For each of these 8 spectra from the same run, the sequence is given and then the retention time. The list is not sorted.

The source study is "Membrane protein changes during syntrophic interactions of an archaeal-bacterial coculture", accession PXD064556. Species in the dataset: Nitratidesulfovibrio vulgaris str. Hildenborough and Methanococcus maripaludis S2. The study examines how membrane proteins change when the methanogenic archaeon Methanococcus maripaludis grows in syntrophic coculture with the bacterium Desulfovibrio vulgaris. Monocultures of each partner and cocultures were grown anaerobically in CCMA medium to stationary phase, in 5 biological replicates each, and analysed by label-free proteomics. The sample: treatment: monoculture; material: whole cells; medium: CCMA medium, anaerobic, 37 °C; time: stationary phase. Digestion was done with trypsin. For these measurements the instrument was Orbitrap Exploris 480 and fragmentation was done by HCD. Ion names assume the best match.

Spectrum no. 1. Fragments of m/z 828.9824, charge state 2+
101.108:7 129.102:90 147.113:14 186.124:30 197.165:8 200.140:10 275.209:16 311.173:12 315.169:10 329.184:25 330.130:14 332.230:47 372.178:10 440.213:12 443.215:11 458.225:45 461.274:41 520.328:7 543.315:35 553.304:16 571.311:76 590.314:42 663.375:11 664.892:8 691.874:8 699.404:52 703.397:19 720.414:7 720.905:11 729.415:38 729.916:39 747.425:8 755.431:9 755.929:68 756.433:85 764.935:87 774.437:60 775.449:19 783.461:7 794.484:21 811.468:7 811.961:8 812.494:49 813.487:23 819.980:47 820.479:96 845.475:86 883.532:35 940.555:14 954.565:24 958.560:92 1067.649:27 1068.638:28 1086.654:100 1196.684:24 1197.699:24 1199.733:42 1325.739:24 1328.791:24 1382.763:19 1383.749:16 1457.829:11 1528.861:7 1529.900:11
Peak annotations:
  147.113 y(1)
  275.209 y(2)
  332.230 y(3)
  461.274 y(4)
  590.314 y(5)
  703.397 y(6)
  774.437 y(7)
  845.475 y(8)
  958.560 y(9)
  1086.654 y(10)
  1199.733 y(11)
  1328.791 y(12)
  664.892 y(12)^2+
  1457.829 y(13)
  729.415 y(13)^2+
  1528.861 y(14)
  764.935 y(14)^2+
  200.140 b(2)
  329.184 b(3)
  458.225 b(4)
  571.311 b(5)
  699.404 b(6)
  812.494 b(7)
  883.532 b(8)
  954.565 b(9)
  1067.649 b(10)
  1196.684 b(11)
  1325.739 b(12)
  663.375 b(12)^2+
  1382.763 b(13)
  691.874 b(13)^2+
  755.929 b(14)^2+
  129.102 y(1)-H2O
  756.433 y(7)-H2O
  940.555 y(9)-H2O
  1068.638 y(10)-H2O
  720.414 y(13)-H2O^2+
  720.905 y(13)-NH3^2+
  311.173 b(3)-H2O
  440.213 b(4)-H2O
  553.304 b(5)-H2O
  794.484 b(7)-H2O
  747.425 b(14)-NH3^2+
  101.108 a(1)
  543.315 a(5)
  819.980 precursor-H2O^2+
  820.479 precursor-NH3^2+
  186.124 int(GK)
  315.169 int(EGK)
  330.130 int(AEE)
  372.178 int(EEI)
  443.215 int(AEEI)
  729.916 y(13)^2+ 13C
Proposed sequence: KAEEIKLAAIEEGKK (99%)
RT (min): 14.6

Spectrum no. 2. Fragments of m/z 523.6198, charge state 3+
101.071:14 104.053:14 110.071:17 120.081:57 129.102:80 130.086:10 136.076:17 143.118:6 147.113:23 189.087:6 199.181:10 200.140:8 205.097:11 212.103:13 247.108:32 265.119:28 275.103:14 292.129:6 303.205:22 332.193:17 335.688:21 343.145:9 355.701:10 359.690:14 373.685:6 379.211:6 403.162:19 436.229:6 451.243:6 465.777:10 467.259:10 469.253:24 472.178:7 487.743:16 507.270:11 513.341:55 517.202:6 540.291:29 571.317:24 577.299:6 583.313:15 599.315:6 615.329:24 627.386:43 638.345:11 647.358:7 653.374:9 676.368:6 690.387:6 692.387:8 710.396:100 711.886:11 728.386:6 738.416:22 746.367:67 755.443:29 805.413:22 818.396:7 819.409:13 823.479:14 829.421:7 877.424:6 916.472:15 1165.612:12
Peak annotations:
  147.113 y(1)
  332.193 y(4)
  469.253 y(5)
  540.291 y(6)
  653.374 y(7)
  710.396 y(8)
  355.701 y(8)^2+
  823.479 y(9)
  1165.612 y(12)
  583.313 y(12)^2+
  647.358 y(13)^2+
  205.097 b(2)
  615.329 b(6)
  746.367 b(7)
  373.685 b(7)^2+
  916.472 b(9)
  129.102 y(1)-H2O
  130.086 y(1)-NH3
  200.140 int(AK)
  212.103 int(PN)
  343.145 int(PNM)
  379.211 int(GLAH)
  104.053 imm. M
  110.071 imm. H
  120.081 imm. F
Proposed sequence: FGAKPNMIGLAHGAGK (99%)
RT (min): 17.4

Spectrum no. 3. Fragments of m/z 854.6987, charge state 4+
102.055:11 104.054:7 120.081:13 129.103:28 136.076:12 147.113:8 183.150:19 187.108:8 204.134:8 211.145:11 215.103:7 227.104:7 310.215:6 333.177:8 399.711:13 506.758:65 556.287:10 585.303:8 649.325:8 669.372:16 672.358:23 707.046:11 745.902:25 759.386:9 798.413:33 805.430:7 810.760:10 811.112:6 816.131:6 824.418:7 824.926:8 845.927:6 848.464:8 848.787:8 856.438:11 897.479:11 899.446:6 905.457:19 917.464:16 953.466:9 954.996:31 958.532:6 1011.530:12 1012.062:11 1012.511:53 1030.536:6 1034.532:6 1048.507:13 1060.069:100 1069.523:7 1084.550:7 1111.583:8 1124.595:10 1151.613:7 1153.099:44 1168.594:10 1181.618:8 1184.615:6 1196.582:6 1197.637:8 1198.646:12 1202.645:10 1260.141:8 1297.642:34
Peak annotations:
  147.113 y(1)
  204.134 y(2)
  333.177 y(3)
  672.358 y(6)
  759.386 y(7)
  917.464 y(9)
  1048.507 y(10)
  905.457 y(16)^2+
  954.996 y(17)^2+
  1011.530 y(18)^2+
  1060.069 y(19)^2+
  707.046 y(19)^3+
  1124.595 y(20)^2+
  1153.099 y(21)^2+
  1202.645 y(22)^2+
  1260.141 y(23)^2+
  1030.536 y(29)^3+
  556.287 b(6)
  669.372 b(7)
  798.413 b(8)
  399.711 b(8)^2+
  897.479 b(9)
  1012.511 b(10)
  506.758 b(10)^2+
  1111.583 b(11)
  1168.594 b(12)
  1297.642 b(13)
  649.325 b(13)^2+
  1184.615 b(22)^2+
  129.103 y(1)-H2O
  187.108 y(2)-NH3
  899.446 y(9)-H2O
  183.150 int(PI-CO)
  211.145 int(PI)
  215.103 int(VD)
  227.104 int(EP)
  310.215 int(PIV)
  102.055 imm. E
  104.054 imm. M
  136.076 imm. Y
Proposed sequence: IGRDGGIEVDVGEPIVVYRETIMGTSPEIEGK (99%)
RT (min): 37.3

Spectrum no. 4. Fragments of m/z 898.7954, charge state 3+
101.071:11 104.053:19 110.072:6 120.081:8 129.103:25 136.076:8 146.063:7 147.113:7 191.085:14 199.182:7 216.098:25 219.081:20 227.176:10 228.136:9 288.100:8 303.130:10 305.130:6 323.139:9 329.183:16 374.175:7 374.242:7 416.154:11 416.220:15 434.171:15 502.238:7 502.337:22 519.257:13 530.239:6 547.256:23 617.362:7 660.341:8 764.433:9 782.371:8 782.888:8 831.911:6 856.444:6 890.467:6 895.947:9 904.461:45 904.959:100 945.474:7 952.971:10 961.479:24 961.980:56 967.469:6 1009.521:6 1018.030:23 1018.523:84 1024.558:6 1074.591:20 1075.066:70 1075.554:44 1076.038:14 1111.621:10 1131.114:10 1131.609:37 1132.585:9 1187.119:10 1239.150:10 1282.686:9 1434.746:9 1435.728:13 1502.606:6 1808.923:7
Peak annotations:
  147.113 y(1)
  374.242 y(3)
  502.337 y(4)
  617.362 y(5)
  764.433 y(6)
  1111.621 y(9)
  1434.746 y(12)
  904.461 y(15)^2+
  961.479 y(16)^2+
  1018.030 y(17)^2+
  1131.114 y(19)^2+
  219.081 b(2)
  434.171 b(4)
  547.256 b(5)
  660.341 b(6)
  129.103 y(1)-H2O
  895.947 y(15)-NH3^2+
  952.971 y(16)-NH3^2+
  288.100 b(3)-H2O
  191.085 a(2)
  303.130 int(SSQ)
  329.183 int(SQL)
  374.175 int(PFE)
  519.257 int(FDKQ)
  101.071 imm. Q
  104.053 imm. M
  110.072 imm. H
  120.081 imm. F
Proposed sequence: MSSQLILNPFEGHESFIFDKQVK (99%)
RT (min): 36.9

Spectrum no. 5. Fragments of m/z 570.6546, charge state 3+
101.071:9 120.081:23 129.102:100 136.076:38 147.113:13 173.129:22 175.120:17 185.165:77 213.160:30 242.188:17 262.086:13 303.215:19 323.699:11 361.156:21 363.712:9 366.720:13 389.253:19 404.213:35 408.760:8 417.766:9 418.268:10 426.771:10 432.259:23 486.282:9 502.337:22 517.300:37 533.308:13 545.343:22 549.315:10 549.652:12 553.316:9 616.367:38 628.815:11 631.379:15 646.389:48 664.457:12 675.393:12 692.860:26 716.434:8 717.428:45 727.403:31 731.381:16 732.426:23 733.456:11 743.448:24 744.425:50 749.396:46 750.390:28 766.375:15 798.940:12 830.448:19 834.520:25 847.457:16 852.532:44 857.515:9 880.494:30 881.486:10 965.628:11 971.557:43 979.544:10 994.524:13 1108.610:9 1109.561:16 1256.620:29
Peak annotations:
  175.120 y(1)
  303.215 y(2)
  432.259 y(3)
  545.343 y(4)
  646.389 y(5)
  323.699 y(5)^2+
  717.428 y(6)
  880.494 y(7)
  1108.610 y(9)
  675.393 y(11)^2+
  262.086 b(2)
  361.156 b(3)
  731.381 b(6)
  830.448 b(7)
  549.315 precursor-CH4SO^3+
  136.076 imm. Y
  549.652 precursor-CH4SO^3+ 13C
Proposed sequence: M[+15.9949]NVLKEVYATIEKR (90%)
Likely co-fragmented peptide: LVLKFDFDTEINKK (3+, m/z 570.65): y(1) 147.113, b(2) 213.160, y(3) 389.253, y(4) 502.337, y(5) 631.379, b(6) 716.434, y(6) 732.426, y(7) 847.457, y(8) 994.524, y(10) 1256.620
RT (min): 30.0

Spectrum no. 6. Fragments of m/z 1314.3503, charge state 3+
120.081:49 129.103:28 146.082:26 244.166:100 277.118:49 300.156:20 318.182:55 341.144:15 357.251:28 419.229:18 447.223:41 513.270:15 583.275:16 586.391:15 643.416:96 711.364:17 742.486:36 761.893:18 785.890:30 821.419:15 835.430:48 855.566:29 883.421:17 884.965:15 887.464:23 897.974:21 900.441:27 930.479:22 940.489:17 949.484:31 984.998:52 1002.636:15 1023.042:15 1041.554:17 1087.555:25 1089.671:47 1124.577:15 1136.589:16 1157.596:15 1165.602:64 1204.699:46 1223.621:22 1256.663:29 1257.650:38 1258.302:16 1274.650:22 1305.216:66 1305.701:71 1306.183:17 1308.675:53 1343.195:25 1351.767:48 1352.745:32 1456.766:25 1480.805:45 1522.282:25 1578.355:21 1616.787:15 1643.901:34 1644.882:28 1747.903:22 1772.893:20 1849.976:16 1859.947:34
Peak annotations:
  244.166 y(2)
  357.251 y(3)
  586.391 y(5)
  643.416 y(6)
  742.486 y(7)
  855.566 y(8)
  1002.636 y(9)
  1089.671 y(10)
  1204.699 y(11)
  1351.767 y(12)
  1480.805 y(13)
  1772.893 y(15)
  1859.947 y(16)
  930.479 y(16)^2+
  1136.589 y(20)^2+
  1343.195 y(24)^2+
  1456.766 y(26)^2+
  1747.903 y(31)^2+
  1257.650 y(33)^3+
  318.182 b(3)
  447.223 b(4)
  900.441 b(8)
  1157.596 b(10)
  1256.663 b(11)
  785.890 b(14)^2+
  835.430 b(15)^2+
  884.965 b(16)^2+
  949.484 b(17)^2+
  984.998 b(18)^2+
  1041.554 b(19)^2+
  129.103 y(1)-H2O
  883.421 b(8)-NH3
  940.489 b(17)-H2O^2+
  419.229 a(4)
  1308.675 precursor-NH3^3+
  277.118 int(FE)
  300.156 int(VAE)
  341.144 int(PEN)
  583.275 int(PENIE)
  711.364 int(PENIEK)
  120.081 imm. F
Proposed sequence: GIFEPENIEKVAENVVEALSEYEFDSFLVGTKLPK (99%)
RT (min): 56.6

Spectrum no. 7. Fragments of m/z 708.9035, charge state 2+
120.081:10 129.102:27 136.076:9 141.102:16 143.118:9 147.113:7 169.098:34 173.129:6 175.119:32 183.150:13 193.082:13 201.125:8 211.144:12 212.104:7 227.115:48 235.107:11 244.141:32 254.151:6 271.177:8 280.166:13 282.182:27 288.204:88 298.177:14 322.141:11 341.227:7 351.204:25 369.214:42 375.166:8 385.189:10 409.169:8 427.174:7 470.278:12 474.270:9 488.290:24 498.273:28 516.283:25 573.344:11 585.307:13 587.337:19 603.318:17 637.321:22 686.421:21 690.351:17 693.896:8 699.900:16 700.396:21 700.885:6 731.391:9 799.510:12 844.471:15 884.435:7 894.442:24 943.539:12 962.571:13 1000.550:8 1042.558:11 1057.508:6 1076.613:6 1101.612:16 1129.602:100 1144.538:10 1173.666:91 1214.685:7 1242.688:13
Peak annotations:
  175.119 y(1)
  288.204 y(2)
  474.270 y(4)
  686.421 y(6)
  799.510 y(7)
  962.571 y(8)
  1076.613 y(9)
  1173.666 y(10)
  587.337 y(10)^2+
  244.141 b(2)
  731.391 b(6)
  844.471 b(7)
  943.539 b(8)
  1129.602 b(10)
  1242.688 b(11)
  271.177 y(2)-NH3
  227.115 b(2)-NH3
  1101.612 a(10)
  1214.685 a(11)
  699.900 precursor-H2O^2+
  700.396 precursor-NH3^2+
  212.104 int(PN)
  375.166 int(PNY)
  136.076 imm. Y
Proposed sequence: SRPNYIIVGEIR (99%)
RT (min): 25.0

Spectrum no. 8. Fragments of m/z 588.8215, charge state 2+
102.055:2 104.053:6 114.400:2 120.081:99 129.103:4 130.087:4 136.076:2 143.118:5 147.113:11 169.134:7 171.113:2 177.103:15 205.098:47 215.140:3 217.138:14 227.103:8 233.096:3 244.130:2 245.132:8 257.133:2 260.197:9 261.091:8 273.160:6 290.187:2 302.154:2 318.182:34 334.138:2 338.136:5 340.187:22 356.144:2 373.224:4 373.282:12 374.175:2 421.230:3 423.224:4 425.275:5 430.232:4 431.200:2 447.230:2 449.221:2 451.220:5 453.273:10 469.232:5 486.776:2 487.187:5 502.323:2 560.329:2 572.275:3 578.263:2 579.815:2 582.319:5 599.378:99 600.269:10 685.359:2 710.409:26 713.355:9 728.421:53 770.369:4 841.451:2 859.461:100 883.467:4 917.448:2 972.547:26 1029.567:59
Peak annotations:
  147.113 y(1)
  260.197 y(2)
  373.282 y(3)
  502.323 y(4)
  599.378 y(5)
  728.421 y(6)
  859.461 y(7)
  430.232 y(7)^2+
  972.547 y(8)
  486.776 y(8)^2+
  1029.567 y(9)
  205.098 b(2)
  318.182 b(3)
  449.221 b(4)
  578.263 b(5)
  917.448 b(8)
  129.103 y(1)-H2O
  130.087 y(1)-NH3
  710.409 y(6)-H2O
  841.451 y(7)-H2O
  421.230 y(7)-H2O^2+
  177.103 a(2)
  290.187 a(3)
  579.815 precursor-H2O^2+
  143.118 int(GL-CO)
  171.113 int(GL)
  217.138 int(LM-CO)
  227.103 int(EP)
  233.096 int(ME-CO)
  245.132 int(LM)
  261.091 int(ME)
  302.154 int(GLM)
  338.136 int(EPE-H2O)
  340.187 int(PEL)
  356.144 int(EPE)
  374.175 int(LME)
  431.200 int(GLME)
  453.273 int(PELI)
  469.232 int(EPEL)
  487.187 int(MEPE)
  102.055 imm. E
  104.053 imm. M
  120.081 imm. F
Proposed sequence: FGLMEPELIK (99%)
RT (min): 34.4